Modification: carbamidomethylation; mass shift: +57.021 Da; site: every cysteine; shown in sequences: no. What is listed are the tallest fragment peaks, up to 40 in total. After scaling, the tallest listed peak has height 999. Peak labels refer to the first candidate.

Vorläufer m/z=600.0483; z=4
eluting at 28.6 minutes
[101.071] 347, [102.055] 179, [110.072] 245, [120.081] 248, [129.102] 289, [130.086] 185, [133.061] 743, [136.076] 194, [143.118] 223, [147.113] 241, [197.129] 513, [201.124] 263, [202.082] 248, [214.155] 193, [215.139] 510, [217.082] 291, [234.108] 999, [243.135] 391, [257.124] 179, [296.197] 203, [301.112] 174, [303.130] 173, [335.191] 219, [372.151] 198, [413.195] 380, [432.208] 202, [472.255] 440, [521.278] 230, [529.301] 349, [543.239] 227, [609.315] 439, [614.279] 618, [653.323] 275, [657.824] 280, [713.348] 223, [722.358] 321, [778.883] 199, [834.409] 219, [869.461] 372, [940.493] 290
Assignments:
- imm Q, 101.07
- imm E, 102.06
- imm H, 110.07
- imm F, 120.08
- y1-H2O, 129.10
- y1-NH3, 130.09
- y1, 147.11
- a2, 215.14
- b2, 243.14
- internal GQA, 257.12
- internal DGQ, 301.11
- y3, 335.19
- internal DGQA, 372.15
- y4, 472.26
- y9^2+, 521.28
- b5, 543.24
- y5, 609.32
- b6, 614.28
- y12^2+, 657.82
- b7, 713.35
- y13^2+, 722.36
- y14^2+, 778.88
- y15-NH3^2+, 834.41
- y7, 869.46
- y8, 940.49
Matches:
  LEDGQAVQLEDGTTAFIHHTSK: very high, 99%
Mods: none
Error: +1.4 ppm
Cleavages seen: 14 of 21
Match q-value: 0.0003
From protein: Zinc finger protein 143 (ZNF143, P52747)
Position in protein: 103-124
Taxon: Homo sapiens
Neutral mass: 2396.164 Da
Order not shown by the fragments: L1-E2, D3-Q5, D11-T13, F16-I17, T20-S21

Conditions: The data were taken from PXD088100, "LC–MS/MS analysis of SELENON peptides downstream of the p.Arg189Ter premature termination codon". Organism: Homo sapiens. Sample details: strain: HEK293; material: cultured cells; genotype: expressing SELENON R189* nonsense variant (FLAG-tagged); treatment: sodium selenite; dose: 1 µM; extract: whole-cell lysate, gel-separated. Proteins were subjected to digestion with trypsin. Peptides were fragmented with HCD and the spectra were recorded on Q Exactive.